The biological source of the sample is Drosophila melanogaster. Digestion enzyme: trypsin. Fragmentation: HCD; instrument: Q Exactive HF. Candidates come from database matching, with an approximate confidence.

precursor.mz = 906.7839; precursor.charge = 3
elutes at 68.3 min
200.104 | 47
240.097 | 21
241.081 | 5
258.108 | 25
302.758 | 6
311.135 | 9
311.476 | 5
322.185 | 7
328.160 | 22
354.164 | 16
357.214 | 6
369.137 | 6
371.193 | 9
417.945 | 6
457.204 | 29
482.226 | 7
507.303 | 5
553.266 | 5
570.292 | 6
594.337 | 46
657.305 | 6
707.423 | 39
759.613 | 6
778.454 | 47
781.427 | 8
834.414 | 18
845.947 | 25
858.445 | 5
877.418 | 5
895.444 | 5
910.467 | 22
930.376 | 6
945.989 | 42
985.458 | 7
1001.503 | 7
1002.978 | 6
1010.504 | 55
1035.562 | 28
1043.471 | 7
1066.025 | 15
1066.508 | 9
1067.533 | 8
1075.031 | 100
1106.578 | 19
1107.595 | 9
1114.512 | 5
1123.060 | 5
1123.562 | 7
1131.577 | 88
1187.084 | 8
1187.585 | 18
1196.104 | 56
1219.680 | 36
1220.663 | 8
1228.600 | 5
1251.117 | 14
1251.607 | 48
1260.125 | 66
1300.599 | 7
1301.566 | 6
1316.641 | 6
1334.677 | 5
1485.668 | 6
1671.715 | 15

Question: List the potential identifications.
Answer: AQQELEEAEERADLAEQAISK(+57.02)FR
Confidence: fairly high, 90%

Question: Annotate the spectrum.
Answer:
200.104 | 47 b2
240.097 | 21 int. QE-H2O
241.081 | 5 unassigned
258.108 | 25 int. QE
302.758 | 6 unassigned
311.135 | 9 b3-NH3
311.476 | 5 unassigned
322.185 | 7 y2
328.160 | 22 b3
354.164 | 16 unassigned
357.214 | 6 unassigned
369.137 | 6 unassigned
371.193 | 9 int. QEL
417.945 | 6 unassigned
457.204 | 29 b4
482.226 | 7 unassigned
507.303 | 5 y3
553.266 | 5 b5-NH3
570.292 | 6 b5
594.337 | 46 y4
657.305 | 6 b11^2
707.423 | 39 y5
759.613 | 6 unassigned
778.454 | 47 y6
781.427 | 8 y13^2
834.414 | 18 unassigned
845.947 | 25 y14^2
858.445 | 5 unassigned
877.418 | 5 unassigned
895.444 | 5 unassigned
910.467 | 22 y15^2
930.376 | 6 unassigned
945.989 | 42 y16^2
985.458 | 7 unassigned
1001.503 | 7 y17-H2O^2
1002.978 | 6 unassigned
1010.504 | 55 y17^2
1035.562 | 28 y8
1043.471 | 7 unassigned
1066.025 | 15 y18-H2O^2
1066.508 | 9 y18-NH3^2
1067.533 | 8 unassigned
1075.031 | 100 y18^2
1106.578 | 19 y9
1107.595 | 9 unassigned
1114.512 | 5 unassigned
1123.060 | 5 y19-NH3^2
1123.562 | 7 y19-NH3^2 M+1
1131.577 | 88 y19^2
1187.084 | 8 y20-H2O^2
1187.585 | 18 y20-NH3^2
1196.104 | 56 y20^2
1219.680 | 36 y10
1220.663 | 8 unassigned
1228.600 | 5 unassigned
1251.117 | 14 y21-H2O^2
1251.607 | 48 y21-NH3^2
1260.125 | 66 y21^2
1300.599 | 7 unassigned
1301.566 | 6 unassigned
1316.641 | 6 unassigned
1334.677 | 5 unassigned
1485.668 | 6 unassigned
1671.715 | 15 unassigned

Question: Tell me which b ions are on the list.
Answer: b2, b3, b4, b5 and b11.

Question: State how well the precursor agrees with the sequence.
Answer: m/z (calc) = 906.7825; error = +1.6 ppm.

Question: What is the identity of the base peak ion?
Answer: m/z 1075.031 is assigned as y18^2, that is, the last 18 residues (EEAEERADLAEQAISKFR), charge 2+.

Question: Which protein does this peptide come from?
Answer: Myosin heavy chain, muscle (Mhc, P05661), residues 1898 to 1920; number of other genes with the same peptide: 1.